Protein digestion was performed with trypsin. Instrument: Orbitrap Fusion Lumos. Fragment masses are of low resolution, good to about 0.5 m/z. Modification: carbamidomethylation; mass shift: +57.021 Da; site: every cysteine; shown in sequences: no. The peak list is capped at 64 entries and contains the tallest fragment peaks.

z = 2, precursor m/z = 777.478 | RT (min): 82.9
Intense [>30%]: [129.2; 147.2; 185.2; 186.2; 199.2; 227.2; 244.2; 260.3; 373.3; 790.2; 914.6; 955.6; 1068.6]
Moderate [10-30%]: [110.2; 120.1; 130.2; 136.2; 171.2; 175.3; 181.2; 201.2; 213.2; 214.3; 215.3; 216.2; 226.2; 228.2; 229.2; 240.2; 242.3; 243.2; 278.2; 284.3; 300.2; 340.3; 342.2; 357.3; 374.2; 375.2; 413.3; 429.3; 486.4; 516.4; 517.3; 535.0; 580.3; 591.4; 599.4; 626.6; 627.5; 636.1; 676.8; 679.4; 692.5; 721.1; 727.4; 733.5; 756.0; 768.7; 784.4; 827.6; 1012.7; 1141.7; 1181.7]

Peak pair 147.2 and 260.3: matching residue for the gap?
Between the peaks lies a gap of 113.1, matching leucine or isoleucine (L/I), for which the residue mass is 113.1.

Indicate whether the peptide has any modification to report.
None to report.

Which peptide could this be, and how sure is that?
1. LGLEEGKEVLILLK (secure)

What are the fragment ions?
y1-H2O+	129.2
y1+	147.2
b2+	171.2
y2-H2O+	242.3
y2+	260.3
b3+	284.3
y3+	373.3
b4+	413.3
y4+	486.4
b10++	535.0
b6+ or y5+	599.4
y11++	636.1
y12++	692.5
y13++	721.1
b7+	727.4
parent-H2O++	768.7
y7+	827.6
b9+ or y8+	955.6
y9+	1012.7
b10+	1068.6
y10+	1141.7
b11+	1181.7

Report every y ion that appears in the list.
y1, y2, y3, y4, y7, y9, y10, y11, y12 and y13.

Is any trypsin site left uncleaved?
Cleavage did not occur after K7; the total is 1.

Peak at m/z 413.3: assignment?
Peak m/z 413.3 -> b4+: the first 4 residues (LGLE), charge 1+.

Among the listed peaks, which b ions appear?
b2, b3, b4, b7, b10 and b11.